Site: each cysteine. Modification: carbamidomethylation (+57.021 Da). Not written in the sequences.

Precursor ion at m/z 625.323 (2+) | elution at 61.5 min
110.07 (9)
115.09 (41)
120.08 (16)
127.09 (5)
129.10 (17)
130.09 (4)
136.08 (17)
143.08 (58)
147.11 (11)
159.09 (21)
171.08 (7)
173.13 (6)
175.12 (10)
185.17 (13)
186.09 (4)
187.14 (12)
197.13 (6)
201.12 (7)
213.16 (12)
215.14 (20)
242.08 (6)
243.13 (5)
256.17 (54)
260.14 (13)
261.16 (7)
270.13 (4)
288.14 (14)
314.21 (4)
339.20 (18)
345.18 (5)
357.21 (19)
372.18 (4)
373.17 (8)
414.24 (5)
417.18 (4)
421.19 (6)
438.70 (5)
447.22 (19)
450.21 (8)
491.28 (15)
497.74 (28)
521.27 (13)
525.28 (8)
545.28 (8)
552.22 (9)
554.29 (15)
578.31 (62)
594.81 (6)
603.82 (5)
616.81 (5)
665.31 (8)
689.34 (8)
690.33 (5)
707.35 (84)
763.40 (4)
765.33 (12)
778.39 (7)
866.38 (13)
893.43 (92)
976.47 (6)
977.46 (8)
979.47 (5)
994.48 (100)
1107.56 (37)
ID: [Carbamyl]-VLTWESGMRK
Confidence: 85%
Modified residues: carbamylation on the N-terminus
Theoretical neutral mass: 1248.6285 Da
Bond coverage: 7 of 9
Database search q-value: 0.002
Protein: Collagen alpha-1(XII) chain (Col12a1, Q60847)
Neutral mass: 1248.631 Da
Order not fixed by the main ion series: G7-R9
Labelled peaks: a1 at 115.09, y1-H2O at 129.10, y1-NH3 at 130.09, b1 at 143.08, y1 at 147.11, immonium W at 159.09, int(LT-CO) at 187.14, int(LT-H2O) at 197.13, int(LT) at 215.14, b2 at 256.17, int(TW-CO) at 260.14, int(TW-H2O) at 270.13, int(TW) at 288.14, b3-H2O at 339.20, b3 at 357.21, int(TWE) at 417.18, y7-NH3^2 at 438.70, y7^2 at 447.22, y4 at 491.28, y8^2 at 497.74, b4-H2O at 525.28, y9-H2O^2 at 545.28, y9^2 at 554.29, y5 at 578.31, p-NH3^2 at 616.81, y6-H2O at 689.34, y6-NH3 at 690.33, y6 at 707.35, y7 at 893.43, y8-H2O at 976.47, y8-NH3 at 977.46, y8 at 994.48, y9 at 1107.56

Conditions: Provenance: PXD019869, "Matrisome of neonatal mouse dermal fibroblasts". The sample comes from Mus musculus. The sample: material: extracellular matrix deposited by neonatal dermal fibroblasts; genotype: Spag17 heterozygous; extract: decellularized matrix, urea solubilized, deglycosylated, Lys-C/trypsin digest. The proteins were cleaved with trypsin. Run on LTQ Orbitrap Velos.